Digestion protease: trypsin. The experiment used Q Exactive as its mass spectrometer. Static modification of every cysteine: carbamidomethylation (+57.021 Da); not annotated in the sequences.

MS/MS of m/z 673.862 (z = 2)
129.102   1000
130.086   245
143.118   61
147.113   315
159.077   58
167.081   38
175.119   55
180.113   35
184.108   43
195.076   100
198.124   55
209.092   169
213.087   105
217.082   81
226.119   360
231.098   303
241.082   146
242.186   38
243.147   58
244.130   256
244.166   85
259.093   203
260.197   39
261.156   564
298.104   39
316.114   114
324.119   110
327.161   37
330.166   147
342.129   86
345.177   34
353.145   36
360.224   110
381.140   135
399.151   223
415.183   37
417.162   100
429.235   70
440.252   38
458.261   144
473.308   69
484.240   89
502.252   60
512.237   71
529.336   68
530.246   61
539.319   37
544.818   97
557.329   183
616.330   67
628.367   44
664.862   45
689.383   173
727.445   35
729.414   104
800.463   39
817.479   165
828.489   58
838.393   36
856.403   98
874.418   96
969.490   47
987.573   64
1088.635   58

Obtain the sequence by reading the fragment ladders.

At charge 2+, a precursor m/z of 673.862 gives a neutral mass of 1345.709 Da.

The y-ion series, read from the C-terminus, with a start of 19.018 (water plus a proton):
y1 147.113: +128.095 = K
y2 261.156: +114.043 = N
y3 360.224: +99.068 = V
y4 473.308: +113.084 = L/I
y6 689.383: +216.075 = a gap that may be D + T, or E + S (this step gives no order)
y7 817.479: +128.096 = K
y? 1088.635: +271.156 = a gap that this step does not resolve
Beyond the last y ion, up to the whole peptide (MH+): 258.08 = a mass that would fit E + E

For the b series, read from the N-terminus and start from a proton (1.007):
b2 259.093: +258.086 = a mass that would fit E + E
b4 417.162: +158.069 = a gap that may be A + S, or G + T (this step gives no order)
b5 530.246: +113.084 = L/I
b? 874.418: +344.172 = a gap that this step does not resolve

From these steps alone: [258.086 Da][158.069 Da]LK[216.075 Da]LVNK. Any L could be I.

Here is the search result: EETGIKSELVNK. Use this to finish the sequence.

EE weighs 258.085, for the gap of 258.086.
TG weighs 158.069, for the gap of 158.069.
SE weighs 216.075, for the gap of 216.075.
Whole peptide: calculated 1345.709 Da, measured 1345.709.

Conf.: confident, 99%
Assignments:
y1-H2O: 129.102
y1-NH3: 130.086
y1: 147.113
int TG: 159.077
int SE: 217.082
a2: 231.098
b2-H2O: 241.082
int IK: 242.186
y2-H2O: 243.147
y2-NH3: 244.130
b2: 259.093
y2: 261.156
int SEL: 330.166
b3-H2O: 342.129
int KSE: 345.177
y3: 360.224
b4-H2O: 399.151
b4: 417.162
int SELV: 429.235
int IKSE: 458.261
y4: 473.308
a5: 502.252
b5-H2O: 512.237
b5: 530.246
y10++: 544.818
prec-H2O++: 664.862
y6: 689.383
y7: 817.479
b8-H2O: 856.403
b8: 874.418
b9-H2O: 969.490
y10: 1088.635